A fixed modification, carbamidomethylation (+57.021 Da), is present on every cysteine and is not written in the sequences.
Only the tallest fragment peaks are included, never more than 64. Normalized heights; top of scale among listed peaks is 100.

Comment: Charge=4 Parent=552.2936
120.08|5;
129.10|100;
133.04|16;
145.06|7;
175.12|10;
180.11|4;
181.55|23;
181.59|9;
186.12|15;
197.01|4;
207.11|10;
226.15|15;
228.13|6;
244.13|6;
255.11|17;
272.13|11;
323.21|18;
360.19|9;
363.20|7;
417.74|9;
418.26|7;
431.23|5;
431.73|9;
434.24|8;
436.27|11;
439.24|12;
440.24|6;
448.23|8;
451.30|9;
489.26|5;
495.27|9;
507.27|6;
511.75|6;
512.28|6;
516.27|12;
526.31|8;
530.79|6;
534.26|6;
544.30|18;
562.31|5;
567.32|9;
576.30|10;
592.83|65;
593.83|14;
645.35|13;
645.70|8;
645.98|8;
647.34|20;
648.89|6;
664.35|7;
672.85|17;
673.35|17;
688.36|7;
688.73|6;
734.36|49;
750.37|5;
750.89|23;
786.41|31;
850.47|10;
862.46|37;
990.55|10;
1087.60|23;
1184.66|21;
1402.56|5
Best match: SGKSFKAGVCPPKKSAQCLR
Posterior probability: 99%
Also possible: nothing close
Chemical formula: C94H160N30O27S2
Monoisotopic mass: 2205.1511 Da
Mass error: -2.6 ppm
Matched intensity: 57%
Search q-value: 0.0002
Order taken from the database: S1-G2, G8-C10, C18-L19
Labelled peaks: 120.08 (immonium F) | 133.04 (immonium C(cam)) | 145.06 (b_2+) | 175.12 (y_1+) | 186.12 (internal GK) | 226.15 (internal PK) | 323.21 (internal PPK) | 360.19 (b_4+) | 431.73 (y_7++) | 434.24 (internal SFKA) | 448.23 (y_3+) | 451.30 (internal PPKK) | 544.30 (y_9++) | 567.32 (y_15+++) | 576.30 (y_4+) | 592.83 (y_10++) | 645.35 (y_17+++) | 647.34 (y_5+) | 664.35 (b_13-NH3++) | 672.85 (b_13++) | 673.35 (b_13++ iso1) | 734.36 (y_6+) | 750.89 (y_13++) | 786.41 (y_14++) | 850.47 (y_15++) | 862.46 (y_7+) | 990.55 (y_8+) | 1087.60 (y_9+) | 1184.66 (y_10+)

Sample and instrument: Species sampled: Homo sapiens. The sample: material: tear fluid; extract: endogenous peptides (10 kDa filtrate). The peptides were not produced by a protease digestion step. Spectra were recorded on Orbitrap Eclipse using HCD fragmentation.